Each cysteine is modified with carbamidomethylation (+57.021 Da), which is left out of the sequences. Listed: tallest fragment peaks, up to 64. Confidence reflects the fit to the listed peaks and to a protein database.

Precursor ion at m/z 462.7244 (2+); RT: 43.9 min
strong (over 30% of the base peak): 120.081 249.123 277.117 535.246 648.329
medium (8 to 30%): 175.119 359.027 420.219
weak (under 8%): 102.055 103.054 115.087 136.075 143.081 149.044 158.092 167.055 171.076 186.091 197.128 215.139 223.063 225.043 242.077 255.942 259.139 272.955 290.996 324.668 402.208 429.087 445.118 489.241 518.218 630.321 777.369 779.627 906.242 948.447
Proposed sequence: FELN[+0.9840]GSTR, probability 0.99
Modified residues: deamidation on N4
Formula: C39H61N11O15
Calculated mass: 923.4349 Da
Precursor error: -0.7 ppm
Observed mass: 923.434 Da
Peak assignments: {"102.055": "E immonium", "120.081": "F immonium", "158.092": "y1-NH3", "175.119": "y1", "249.123": "a2", "259.139": "y2-NH3", "277.117": "b2", "324.668": "y6^2+", "402.208": "y4-H2O", "420.219": "y4", "518.218": "y5-NH3", "535.246": "y5", "630.321": "y6-H2O", "648.329": "y6", "777.369": "y7"}

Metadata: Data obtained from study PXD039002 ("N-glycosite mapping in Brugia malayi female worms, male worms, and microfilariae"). The sample under study is from Brugia malayi. Conditions of this sample: material: whole worms; time: adult female; treatment: PNGase F deglycosylation in 18O water; extract: total tryptic peptides (no enrichment). Protein cleavage by trypsin. Spectra from Q Exactive, fragmentation method HCD.